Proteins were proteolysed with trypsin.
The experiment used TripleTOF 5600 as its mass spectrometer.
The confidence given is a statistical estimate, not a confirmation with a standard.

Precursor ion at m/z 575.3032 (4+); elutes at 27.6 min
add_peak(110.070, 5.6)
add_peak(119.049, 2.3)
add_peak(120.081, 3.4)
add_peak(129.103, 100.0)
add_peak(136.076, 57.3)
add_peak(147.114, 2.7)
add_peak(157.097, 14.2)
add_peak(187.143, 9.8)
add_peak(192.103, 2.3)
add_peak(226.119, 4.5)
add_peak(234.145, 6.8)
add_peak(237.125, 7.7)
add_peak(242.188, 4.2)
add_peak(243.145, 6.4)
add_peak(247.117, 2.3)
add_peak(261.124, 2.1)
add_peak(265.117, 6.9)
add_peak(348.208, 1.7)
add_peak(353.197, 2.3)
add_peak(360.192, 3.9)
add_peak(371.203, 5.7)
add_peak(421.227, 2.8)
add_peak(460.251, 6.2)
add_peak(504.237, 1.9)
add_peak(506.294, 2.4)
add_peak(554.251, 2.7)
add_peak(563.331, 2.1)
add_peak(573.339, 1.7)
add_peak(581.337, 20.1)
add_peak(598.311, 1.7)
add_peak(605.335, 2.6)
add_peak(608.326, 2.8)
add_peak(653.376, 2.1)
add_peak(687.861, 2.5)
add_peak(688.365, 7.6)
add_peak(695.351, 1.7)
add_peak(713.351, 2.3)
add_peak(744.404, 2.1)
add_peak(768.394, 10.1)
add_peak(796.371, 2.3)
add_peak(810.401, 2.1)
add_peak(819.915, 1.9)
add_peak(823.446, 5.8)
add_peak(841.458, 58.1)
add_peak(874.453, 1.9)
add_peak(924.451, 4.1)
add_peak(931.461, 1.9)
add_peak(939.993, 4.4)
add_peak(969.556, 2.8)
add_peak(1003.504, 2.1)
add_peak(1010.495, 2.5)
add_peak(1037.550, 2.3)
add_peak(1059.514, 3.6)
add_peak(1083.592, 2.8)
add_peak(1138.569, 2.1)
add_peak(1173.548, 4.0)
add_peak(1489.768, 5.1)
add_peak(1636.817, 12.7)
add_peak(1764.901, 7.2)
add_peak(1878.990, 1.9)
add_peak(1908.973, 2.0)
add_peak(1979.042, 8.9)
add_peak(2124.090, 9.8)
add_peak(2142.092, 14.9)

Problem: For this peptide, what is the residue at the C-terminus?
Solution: Lysine, K.

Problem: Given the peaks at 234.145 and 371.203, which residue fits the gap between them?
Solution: It works out to 137.058, which fits histidine (H) (residue mass 137.059).

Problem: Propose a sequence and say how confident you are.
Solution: GVYTLKFDYQNKPYPLHSK (prob. 99%)

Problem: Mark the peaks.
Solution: immonium H (110.070), immonium F (120.081), a2 (129.103), immonium Y (136.076), y1 (147.114), b2 (157.097), y2 (234.145), internal-YT-CO (237.125), internal-LK (242.188), internal-NK (243.145), internal-PY (261.124), internal-YT (265.117), y3-H2O (353.197), y3 (371.203), y7++ (421.227), internal-YTLK (506.294), y5-H2O (563.331), y5 (581.337), y11++ (687.861), internal-PYPLHS (695.351), y6 (744.404), y13-NH3++ (810.401), y7-H2O (823.446), y7 (841.458), y14-NH3++ (874.453), y8 (969.556), y9 (1083.592), y13 (1636.817), y14 (1764.901), y16 (1979.042), y17-H2O (2124.090), y17 (2142.092)

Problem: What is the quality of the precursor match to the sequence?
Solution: The calculated m/z equals 575.3034; accordingly, the error equals -0.3 ppm.

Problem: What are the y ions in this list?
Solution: y1, y2, y3, y5, y6, y7, y8, y9, y11, y13, y14, y16 and y17.

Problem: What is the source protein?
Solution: Agglutinin domain-containing protein (E5676_scaffold266G001170, A0A5A7TF97), residues 448 to 466.